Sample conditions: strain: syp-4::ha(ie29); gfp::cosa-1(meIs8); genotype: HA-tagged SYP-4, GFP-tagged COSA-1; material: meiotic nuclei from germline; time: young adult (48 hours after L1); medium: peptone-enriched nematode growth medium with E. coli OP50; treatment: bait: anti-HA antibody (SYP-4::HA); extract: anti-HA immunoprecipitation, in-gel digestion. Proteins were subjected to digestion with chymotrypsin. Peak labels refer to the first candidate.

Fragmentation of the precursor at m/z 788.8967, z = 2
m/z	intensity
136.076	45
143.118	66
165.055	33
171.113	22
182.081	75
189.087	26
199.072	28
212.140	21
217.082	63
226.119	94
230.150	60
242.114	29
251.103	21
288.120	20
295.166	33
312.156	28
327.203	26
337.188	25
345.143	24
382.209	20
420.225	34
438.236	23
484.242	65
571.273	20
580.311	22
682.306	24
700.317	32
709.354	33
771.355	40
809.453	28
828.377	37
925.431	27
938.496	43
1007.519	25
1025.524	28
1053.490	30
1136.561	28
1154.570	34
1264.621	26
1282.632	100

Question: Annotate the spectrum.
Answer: 182.08 is y1; 295.17 is y2; 230.15 is b2; 327.20 is b3; 809.45 is b8; 938.50 is b9; 1025.52 is b10; 1154.57 is b11; 1282.63 is b13; 212.14 is b2-18; 438.24 is b4-17; 1007.52 is b10-18; 1136.56 is b11-18; 1264.62 is b13-18; 143.12 is GI-28 internal; 171.11 is GI internal; 189.09 is ES-28 internal; 199.07 is ES-18 internal; 217.08 is ES internal; 226.12 is PQ internal; 242.11 is PGS internal; 288.12 is SEA internal; 345.14 is SEAG internal; 484.24 is PGSIE internal; 571.27 is PGSIES internal; 580.31 is PQPGSI internal; 136.08 is immonium Y

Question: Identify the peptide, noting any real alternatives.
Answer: TKPQPGSIESEAGIY (99%)

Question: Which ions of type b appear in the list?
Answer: b2, b3, b8, b9, b10, b11 and b13.

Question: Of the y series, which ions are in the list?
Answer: y1 and y2.

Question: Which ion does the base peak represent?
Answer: That's b13 at m/z 1282.632, in other words the first 13 residues (TKPQPGSIESEAG), charge 1+.

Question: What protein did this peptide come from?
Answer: Pleiotropic regulator 1 (plrg-1, G5EEL2), residues 432 to 446.